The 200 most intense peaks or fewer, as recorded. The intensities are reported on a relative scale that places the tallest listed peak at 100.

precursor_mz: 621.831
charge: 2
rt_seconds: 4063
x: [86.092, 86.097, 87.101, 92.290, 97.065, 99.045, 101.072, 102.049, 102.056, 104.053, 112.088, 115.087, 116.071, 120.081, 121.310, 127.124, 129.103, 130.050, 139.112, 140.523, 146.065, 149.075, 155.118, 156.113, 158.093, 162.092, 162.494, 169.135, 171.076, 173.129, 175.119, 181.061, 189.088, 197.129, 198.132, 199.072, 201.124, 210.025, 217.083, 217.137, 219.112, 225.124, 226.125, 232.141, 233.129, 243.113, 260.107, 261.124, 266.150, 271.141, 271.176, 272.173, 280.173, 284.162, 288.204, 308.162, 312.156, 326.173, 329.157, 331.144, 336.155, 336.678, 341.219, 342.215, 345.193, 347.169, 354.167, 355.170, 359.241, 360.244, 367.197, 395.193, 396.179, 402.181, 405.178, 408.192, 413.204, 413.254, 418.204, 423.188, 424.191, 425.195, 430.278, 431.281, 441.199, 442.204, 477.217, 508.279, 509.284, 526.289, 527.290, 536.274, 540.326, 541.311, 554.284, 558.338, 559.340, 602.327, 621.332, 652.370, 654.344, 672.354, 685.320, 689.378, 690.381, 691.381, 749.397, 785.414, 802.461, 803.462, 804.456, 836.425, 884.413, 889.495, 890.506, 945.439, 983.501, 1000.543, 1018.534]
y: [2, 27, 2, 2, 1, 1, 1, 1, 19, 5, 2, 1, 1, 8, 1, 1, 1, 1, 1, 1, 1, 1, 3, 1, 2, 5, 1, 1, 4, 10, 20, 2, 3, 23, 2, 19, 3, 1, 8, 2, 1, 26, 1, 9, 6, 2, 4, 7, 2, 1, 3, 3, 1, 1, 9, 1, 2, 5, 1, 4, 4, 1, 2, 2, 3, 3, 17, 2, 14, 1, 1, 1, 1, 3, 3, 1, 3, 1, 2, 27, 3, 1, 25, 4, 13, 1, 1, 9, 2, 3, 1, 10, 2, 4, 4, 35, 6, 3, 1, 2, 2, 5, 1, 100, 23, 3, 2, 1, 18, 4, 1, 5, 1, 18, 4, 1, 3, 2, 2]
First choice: (-17.03)-QLESIMQAALR
Assignment confidence: very high, 99%
Formula: C53H91N15O17S; Calculated monoisotopic mass: 1241.6438 Da; Intensity explained: 81%; Cleavages seen: 9 of 10; Protein match: Exoribonuclease phosphorolytic domain-containing protein (FUG_LOCUS257789, A0A2H3G415); Species: Gibberella zeae; Order not fixed by the main ion series: Q1-L2
Identified fragments:
86.10 → L/I immonium
87.10 → L/I immonium iso1
101.07 → Q immonium
102.06 → E immonium
104.05 → M immonium
112.09 → R-NH3 immonium
158.09 → y1-NH3
173.13 → int. SI-CO
175.12 → y1
189.09 → int. ES-CO
197.13 → a2
198.13 → a2 iso1
199.07 → int. ES-H2O
201.12 → int. SI
217.08 → int. ES
225.12 → b2
226.13 → b2 iso1
260.11 → int. MQ
271.14 → int. QAA
271.18 → y2-NH3
288.20 → y2
326.17 → a3
331.14 → int. MQA
336.16 → b3-H2O
336.68 → y6-NH3++
342.22 → y3-NH3
345.19 → y6++
354.17 → b3
355.17 → b3 iso1
359.24 → y3
360.24 → y3 iso1
402.18 → int. MQAA
413.20 → a4
413.25 → y4-NH3
423.19 → b4-H2O
424.19 → b4-H2O iso1
425.20 → b4-H2O iso2
430.28 → y4
431.28 → y4 iso1
441.20 → b4
442.20 → b4 iso1
526.29 → a5
527.29 → a5 iso1
536.27 → b5-H2O
541.31 → y5-NH3
554.28 → b5
558.34 → y5
559.34 → y5 iso1
672.35 → y6-NH3
685.32 → b6
689.38 → y6
690.38 → y6 iso1
691.38 → y6 iso2
802.46 → y7
803.46 → y7 iso1
884.41 → b8
889.50 → y8
890.51 → y8 iso1
1018.53 → y9

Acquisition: The material is from Fusarium graminearum. Recorded for this sample: extract: stress granule-enriched fraction. The protease here was trypsin. Mass spectrometer used: Q Exactive.